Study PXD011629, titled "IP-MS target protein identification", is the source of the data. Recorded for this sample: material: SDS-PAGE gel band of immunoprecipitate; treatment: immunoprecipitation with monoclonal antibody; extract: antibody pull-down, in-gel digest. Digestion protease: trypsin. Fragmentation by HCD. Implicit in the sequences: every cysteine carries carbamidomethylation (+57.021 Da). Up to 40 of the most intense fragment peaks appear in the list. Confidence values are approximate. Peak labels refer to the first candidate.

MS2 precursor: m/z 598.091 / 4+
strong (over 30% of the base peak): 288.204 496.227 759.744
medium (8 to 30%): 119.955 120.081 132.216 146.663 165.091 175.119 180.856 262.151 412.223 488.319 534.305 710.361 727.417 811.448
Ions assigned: y1+ = 175.119 | y2+ = 288.204 | y12++ = 727.417 | b4+ = 496.227 | b6+ = 710.361 | b7++ = 412.223
Call: RDSHLTLLNQLLQGLRQDLR, probable, 90%
PTMs: none; Elemental formula: C102H177N35O31; Matched intensity: 59%; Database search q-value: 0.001; Source protein: Large ribosomal subunit protein bL17m (MRPL17, Q9NRX2); Location: 138-157; Organism: Homo sapiens; Neutral mass: 2388.335 Da; Order taken from the database: R1-H4, L5-T6, N9-D18